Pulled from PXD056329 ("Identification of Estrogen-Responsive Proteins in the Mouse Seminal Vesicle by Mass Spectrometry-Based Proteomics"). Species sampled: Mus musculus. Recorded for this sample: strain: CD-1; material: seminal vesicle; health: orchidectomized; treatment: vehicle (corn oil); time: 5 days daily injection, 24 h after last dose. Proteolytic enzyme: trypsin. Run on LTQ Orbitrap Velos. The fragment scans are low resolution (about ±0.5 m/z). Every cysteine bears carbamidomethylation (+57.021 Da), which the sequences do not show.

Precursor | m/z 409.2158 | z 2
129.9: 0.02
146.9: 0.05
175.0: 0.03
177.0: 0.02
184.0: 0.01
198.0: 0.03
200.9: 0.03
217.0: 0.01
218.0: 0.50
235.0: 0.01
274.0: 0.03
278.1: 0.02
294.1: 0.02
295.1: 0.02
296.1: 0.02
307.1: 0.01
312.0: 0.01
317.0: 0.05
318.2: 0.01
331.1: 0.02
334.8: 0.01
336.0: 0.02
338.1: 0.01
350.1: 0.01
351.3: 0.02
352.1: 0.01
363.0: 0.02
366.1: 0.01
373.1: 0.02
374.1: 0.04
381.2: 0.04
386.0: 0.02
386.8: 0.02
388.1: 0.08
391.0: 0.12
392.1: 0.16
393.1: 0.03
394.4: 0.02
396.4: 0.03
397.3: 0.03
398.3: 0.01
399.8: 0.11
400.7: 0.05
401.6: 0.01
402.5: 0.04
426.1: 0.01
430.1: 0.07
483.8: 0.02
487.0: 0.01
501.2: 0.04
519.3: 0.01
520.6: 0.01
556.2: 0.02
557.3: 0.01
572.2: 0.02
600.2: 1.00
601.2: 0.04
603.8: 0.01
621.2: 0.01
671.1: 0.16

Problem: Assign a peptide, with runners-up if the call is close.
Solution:
  CGVIGIAQ 98%

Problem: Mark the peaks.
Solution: 146.9 y1, 388.1 y4, 501.2 y5, 317.0 b3, 430.1 b4, 671.1 b7, 218.0 y2 or b2, 600.2 y6 or b6, 399.8 precursor-H2O²⁺

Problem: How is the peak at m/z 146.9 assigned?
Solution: m/z 146.9 = y1; the last residue (Q), charge 1+.